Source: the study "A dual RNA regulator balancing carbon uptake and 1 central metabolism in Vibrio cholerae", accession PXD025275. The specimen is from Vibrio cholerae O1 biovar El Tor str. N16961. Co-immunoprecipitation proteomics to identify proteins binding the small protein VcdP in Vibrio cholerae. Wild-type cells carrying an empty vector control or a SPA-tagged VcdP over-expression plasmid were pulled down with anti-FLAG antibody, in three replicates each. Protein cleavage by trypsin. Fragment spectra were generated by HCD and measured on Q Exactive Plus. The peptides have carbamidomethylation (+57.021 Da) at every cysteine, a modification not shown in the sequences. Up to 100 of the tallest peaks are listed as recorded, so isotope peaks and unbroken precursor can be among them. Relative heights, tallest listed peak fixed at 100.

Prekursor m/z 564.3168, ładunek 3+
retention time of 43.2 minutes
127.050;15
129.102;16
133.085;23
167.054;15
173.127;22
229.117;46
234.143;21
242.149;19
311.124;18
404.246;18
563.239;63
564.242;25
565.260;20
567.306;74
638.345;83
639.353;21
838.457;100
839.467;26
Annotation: y8 = 838.457; y6 = 638.345; y5 = 567.306; DL internal = 229.117; y8 13C = 839.467; y2 = 234.143; y6 13C = 639.353; ALG internal = 242.149; y4 = 404.246; y1-H2O = 129.102
Putative IDs:
1. GDLGVALGAVSIAYGLSK (prob. 0.90)
Modifications: none
Theoretical neutral mass: 1689.9301 Da
Explained intensity: 68%
Backbone bonds with an ion: 5 of 17
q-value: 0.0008
Source protein: Glycerol-3-phosphate transporter (VC_A0137, Q9KN29)
Residues: 80-97
Measured neutral mass: 1689.929 Da
Order not fixed by the main ion series: G1-V10, S11-I12, G15-L16, S17-K18